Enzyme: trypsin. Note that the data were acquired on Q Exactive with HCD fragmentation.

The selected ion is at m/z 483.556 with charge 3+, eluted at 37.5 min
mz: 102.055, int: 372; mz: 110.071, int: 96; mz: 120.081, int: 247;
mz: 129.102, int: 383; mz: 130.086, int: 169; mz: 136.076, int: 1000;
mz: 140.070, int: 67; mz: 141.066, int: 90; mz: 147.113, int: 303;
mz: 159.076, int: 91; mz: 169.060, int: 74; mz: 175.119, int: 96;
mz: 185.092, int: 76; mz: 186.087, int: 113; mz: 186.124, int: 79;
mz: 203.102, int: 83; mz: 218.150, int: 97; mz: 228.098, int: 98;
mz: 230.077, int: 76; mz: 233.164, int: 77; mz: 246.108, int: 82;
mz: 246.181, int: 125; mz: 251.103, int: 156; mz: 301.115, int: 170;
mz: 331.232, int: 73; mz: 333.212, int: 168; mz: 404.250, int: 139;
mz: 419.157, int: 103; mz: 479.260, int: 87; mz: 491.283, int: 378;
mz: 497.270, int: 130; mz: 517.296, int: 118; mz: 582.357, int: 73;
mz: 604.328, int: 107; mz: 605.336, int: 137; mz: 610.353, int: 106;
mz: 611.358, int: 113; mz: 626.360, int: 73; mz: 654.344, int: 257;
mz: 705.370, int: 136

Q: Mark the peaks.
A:
102.055: immonium E
129.102: y1-18
130.086: y1-17
136.076: immonium Y
141.066: int(SA-18)
147.113: y1
159.076: int(SA)
169.060: b2-17
185.092: int(TT-18)
186.087: b2
203.102: int(TT)
228.098: int(SAS-18)
230.077: int(ND)
246.108: int(SAS)
246.181: y2
251.103: int(YS)
301.115: b3
333.212: y3
404.250: y4
491.283: y5
654.344: y6

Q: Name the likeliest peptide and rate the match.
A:
- ANDYTTEYSASVK | very high